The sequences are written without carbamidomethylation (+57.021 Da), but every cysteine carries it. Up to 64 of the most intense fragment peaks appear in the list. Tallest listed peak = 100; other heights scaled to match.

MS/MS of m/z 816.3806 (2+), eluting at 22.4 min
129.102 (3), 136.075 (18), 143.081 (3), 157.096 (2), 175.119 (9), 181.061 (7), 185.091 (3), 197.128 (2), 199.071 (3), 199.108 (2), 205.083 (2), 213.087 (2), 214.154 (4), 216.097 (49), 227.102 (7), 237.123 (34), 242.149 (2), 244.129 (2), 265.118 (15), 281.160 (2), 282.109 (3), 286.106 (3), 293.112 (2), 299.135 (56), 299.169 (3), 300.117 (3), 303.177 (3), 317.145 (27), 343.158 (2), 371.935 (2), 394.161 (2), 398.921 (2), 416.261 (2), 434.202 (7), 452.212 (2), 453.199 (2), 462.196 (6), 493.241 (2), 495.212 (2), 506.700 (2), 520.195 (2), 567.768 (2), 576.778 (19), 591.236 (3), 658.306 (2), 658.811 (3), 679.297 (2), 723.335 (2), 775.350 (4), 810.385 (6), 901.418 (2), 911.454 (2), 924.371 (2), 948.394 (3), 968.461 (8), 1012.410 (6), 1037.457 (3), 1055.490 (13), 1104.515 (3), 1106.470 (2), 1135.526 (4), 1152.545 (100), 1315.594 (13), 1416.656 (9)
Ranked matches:
- SQTYPSGTCAYIQR (prob. 99%)
Formula: C69H106N20O24S
Monoisotopic mass: 1630.7410 Da
Error: +3.5 ppm
Bonds covered: 9 of 13
Protein: Oxidized low-density lipoprotein receptor 1 (OLR1, P78380)
Residues: 235-248
Taxon: Homo sapiens
Peak annotations: Imm-Y (136.075); PS-CO internal (157.096); y1 (175.119); PS internal (185.091); b2-NH3 (199.071); IQ-CO internal (214.154); b2 (216.097); TY-CO internal (237.123); IQ internal (242.149); TY internal (265.118); b3-H2O (299.135); b3-NH3 (300.117); y2 (303.177); b3 (317.145); PSGT internal (343.158); y3 (416.261); b4-H2O (462.196); y10-H2O++ (567.768); y10++ (576.778); y11++ (658.306); y11++ M+1 (658.811); y6 (810.385); y8 (968.461); y9 (1055.490); y10-NH3 (1135.526); y10 (1152.545); y12 (1416.656)

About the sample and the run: Sample source (organism): Homo sapiens. Conditions of this sample: material: urine; clinical group: healthy; extract: protein fraction (ultrafiltration retentate, digested); fraction: fraction 3-5; method: LC-MS/MS, Q Exactive. Peptide fragmentation: HCD.